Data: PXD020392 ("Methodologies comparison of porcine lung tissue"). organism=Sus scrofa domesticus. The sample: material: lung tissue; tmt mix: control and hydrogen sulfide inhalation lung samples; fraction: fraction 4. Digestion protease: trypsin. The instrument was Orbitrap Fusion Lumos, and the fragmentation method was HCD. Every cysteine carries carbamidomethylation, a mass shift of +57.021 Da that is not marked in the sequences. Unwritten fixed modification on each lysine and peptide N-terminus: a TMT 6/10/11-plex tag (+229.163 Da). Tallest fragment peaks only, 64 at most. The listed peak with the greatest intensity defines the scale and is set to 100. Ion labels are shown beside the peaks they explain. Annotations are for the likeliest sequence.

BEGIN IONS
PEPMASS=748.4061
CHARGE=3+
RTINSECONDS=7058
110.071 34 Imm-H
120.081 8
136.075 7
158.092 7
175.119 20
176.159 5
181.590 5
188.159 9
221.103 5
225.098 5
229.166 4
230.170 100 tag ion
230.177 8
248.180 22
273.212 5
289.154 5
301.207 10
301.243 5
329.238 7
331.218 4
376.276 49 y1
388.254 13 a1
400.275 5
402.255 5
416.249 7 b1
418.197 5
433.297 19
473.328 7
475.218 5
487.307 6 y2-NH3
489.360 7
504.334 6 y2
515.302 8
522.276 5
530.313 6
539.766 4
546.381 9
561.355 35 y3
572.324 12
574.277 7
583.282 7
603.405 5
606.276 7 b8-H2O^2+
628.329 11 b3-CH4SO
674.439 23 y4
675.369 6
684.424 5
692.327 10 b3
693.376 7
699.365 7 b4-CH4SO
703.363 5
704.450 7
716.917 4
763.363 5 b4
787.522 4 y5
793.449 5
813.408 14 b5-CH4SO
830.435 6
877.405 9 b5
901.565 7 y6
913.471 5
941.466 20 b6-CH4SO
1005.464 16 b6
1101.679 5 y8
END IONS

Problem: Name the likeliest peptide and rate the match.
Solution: WM[+15.9949]EANQHSLNILGQK
Probability: 99%

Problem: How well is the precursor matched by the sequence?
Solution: Expected m/z 748.4051; deviation +1.4 ppm.

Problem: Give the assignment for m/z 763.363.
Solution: Assignment for m/z 763.363: b4, i.e. the first 4 residues (WMEA), charge 1+.

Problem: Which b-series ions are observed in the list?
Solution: b1, b3, b4, b5 and b6.

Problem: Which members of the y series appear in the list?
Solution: y1, y2, y3, y4, y5, y6 and y8.